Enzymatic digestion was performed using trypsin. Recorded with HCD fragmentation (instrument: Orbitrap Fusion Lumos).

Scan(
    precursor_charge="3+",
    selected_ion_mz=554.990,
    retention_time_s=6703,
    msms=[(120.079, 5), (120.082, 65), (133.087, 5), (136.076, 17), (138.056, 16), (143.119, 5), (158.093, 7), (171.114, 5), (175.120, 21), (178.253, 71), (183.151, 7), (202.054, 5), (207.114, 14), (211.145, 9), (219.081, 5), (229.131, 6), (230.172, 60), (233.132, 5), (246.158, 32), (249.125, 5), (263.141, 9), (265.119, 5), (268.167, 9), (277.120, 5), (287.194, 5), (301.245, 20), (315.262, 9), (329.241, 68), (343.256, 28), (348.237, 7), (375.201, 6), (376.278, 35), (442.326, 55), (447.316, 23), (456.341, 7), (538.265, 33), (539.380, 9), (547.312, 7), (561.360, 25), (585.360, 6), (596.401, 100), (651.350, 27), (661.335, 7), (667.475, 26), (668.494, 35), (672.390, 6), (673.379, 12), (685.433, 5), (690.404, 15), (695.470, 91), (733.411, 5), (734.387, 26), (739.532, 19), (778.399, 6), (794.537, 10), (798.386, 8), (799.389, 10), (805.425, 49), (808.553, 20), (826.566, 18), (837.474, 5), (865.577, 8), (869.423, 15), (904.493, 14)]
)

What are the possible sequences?
(+229.16)-VPLGVVAM(+15.99)IYEAR - secure, 98%

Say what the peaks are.
136.076 (imm Y), 158.093 (y1-NH3), 175.120 (y1), 229.131 (y2-NH3), 230.172 (whole tag), 246.158 (y2), 268.167 (internal PLG), 301.245 (a1), 329.241 (b1), 375.201 (y3), 538.265 (y4), 539.380 (b3), 596.401 (b4), 651.350 (y5), 667.475 (a5), 695.470 (b5), 734.387 (y6-CH4SO), 794.537 (b6), 798.386 (y6), 805.425 (y7-CH4SO), 865.577 (b7), 869.423 (y7), 904.493 (y8-CH4SO)